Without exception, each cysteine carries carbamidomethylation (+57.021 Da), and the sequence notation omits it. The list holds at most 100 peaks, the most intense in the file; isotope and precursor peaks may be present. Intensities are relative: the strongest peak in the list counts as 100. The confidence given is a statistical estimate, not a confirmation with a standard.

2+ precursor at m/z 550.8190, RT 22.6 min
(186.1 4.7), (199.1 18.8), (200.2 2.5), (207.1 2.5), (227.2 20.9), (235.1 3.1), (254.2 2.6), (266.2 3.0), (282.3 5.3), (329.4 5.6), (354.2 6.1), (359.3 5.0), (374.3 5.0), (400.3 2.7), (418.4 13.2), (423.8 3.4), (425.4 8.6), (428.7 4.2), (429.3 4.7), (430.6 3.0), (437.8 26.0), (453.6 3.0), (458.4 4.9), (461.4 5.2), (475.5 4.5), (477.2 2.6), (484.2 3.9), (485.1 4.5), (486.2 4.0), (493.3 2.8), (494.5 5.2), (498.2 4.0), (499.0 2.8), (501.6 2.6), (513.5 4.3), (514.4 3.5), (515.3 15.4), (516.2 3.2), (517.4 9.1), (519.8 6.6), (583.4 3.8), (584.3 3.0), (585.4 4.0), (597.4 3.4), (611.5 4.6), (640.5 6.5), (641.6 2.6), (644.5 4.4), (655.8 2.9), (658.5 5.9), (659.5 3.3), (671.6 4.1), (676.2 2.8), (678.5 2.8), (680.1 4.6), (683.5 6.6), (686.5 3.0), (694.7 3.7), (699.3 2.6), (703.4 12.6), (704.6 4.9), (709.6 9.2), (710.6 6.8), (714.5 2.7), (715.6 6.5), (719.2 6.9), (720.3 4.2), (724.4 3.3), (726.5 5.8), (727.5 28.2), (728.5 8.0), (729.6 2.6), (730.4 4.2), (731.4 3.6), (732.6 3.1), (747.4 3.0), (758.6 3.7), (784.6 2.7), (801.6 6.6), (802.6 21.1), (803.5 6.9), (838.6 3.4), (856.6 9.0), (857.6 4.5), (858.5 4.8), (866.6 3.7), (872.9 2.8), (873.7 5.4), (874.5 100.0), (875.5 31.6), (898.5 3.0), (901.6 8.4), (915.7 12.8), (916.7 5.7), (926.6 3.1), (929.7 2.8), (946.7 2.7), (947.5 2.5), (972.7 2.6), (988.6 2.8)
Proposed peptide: LLFSNTAAQK[+8.0142], probability 0.99
Formula: C43[13C]6H81N11[15N]2O15
Explained intensity: 39%
Bonds covered: 6 of 9
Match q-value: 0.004
Taxon: Mus musculus
Neutral mass: 1099.623 Da
Order not fixed by the main ion series: N5-T6, A8-Q9
Assignments: 227.2 [b2]; 266.2 [y2-NH3]; 354.2 [y3]; 374.3 [b3]; 425.4 [y4]; 437.8 [y8 2+]; 461.4 [b4]; 640.5 [y6]; 641.6 [y6 isotope]; 658.5 [b6-H2O]; 727.5 [y7]; 728.5 [y7 isotope]; 730.4 [b7-NH3]; 747.4 [b7]; 874.5 [y8]; 875.5 [y8 isotope]; 946.7 [b9]

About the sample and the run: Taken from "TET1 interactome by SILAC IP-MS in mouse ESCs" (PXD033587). Organism(s): Mus musculus. Sample conditions: material: embryonic stem cells; silac mix: empty vector IP (light) vs Tet1 FLAG IP (heavy). Proteins were proteolysed with trypsin. The measurements used LTQ Orbitrap Velos as the mass spectrometer and CID for fragmentation. Fragment tolerance: 0.5 m/z.